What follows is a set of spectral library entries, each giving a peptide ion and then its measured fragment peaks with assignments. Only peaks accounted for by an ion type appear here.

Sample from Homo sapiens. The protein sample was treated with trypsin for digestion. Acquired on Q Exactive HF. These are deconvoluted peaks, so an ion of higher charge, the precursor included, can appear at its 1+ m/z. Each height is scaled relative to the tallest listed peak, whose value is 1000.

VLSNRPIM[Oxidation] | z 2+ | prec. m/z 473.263
166.053 | 116 "y1"; 183.149 | 38 "internal PI-CO"; 185.165 | 721 "a2"; 201.122 | 30 "internal LS"; 211.144 | 36 "internal PI"
213.160 | 143 "b2"; 312.193 | 28 "y3-CH4SO"; 358.180 | 135 "y6-H2O++"; 376.189 | 80 "y3"; 471.265 | 24 "internal LSNR"
532.289 | 28 "y4"; 582.331 | 60 "y5-CH4SO"; 646.333 | 82 "y5"; 669.368 | 930 "y6-CH4SO"; 715.350 | 172 "y6-H2O"
733.366 | 1000 "y6"; 782.452 | 197 "y7-CH4SO"; 828.438 | 40 "y7-H2O"; 846.450 | 188 "y7"
Estimated probability: 99%